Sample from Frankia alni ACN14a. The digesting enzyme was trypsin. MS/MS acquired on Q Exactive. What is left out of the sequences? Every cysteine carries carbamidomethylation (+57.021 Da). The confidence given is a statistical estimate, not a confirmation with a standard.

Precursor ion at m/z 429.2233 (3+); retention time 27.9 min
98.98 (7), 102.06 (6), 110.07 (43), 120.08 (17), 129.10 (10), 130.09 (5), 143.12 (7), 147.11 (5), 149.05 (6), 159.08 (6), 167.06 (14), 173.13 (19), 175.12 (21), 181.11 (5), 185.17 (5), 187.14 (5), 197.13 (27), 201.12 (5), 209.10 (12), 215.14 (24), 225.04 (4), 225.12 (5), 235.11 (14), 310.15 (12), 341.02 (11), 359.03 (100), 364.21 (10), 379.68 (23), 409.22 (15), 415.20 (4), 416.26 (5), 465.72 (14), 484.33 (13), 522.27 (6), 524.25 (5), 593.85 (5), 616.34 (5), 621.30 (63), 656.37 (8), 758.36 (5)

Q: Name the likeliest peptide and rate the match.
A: ELLTAHPDYAR
How sure: high

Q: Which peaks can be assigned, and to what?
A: y5 at 621.30, imm H at 110.07, a2 at 215.14, y6^2+ at 379.68, y1 at 175.12, y3 at 409.22, YA internal at 235.11, y8^2+ at 465.72, TAH internal at 310.15, AH internal at 209.10, y9^2+ at 522.27, a1 at 102.06, b2-H2O at 225.12, y6 at 758.36, y4 at 524.25, AH-CO internal at 181.11, y7^2+ at 415.20

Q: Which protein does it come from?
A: Leucine--tRNA ligase (leuS, Q0RCJ1), residues 1036 to 1046.

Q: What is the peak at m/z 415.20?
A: What appears at m/z 415.20 is y7^2+, namely the last 7 residues (AHPDYAR), charge 2+.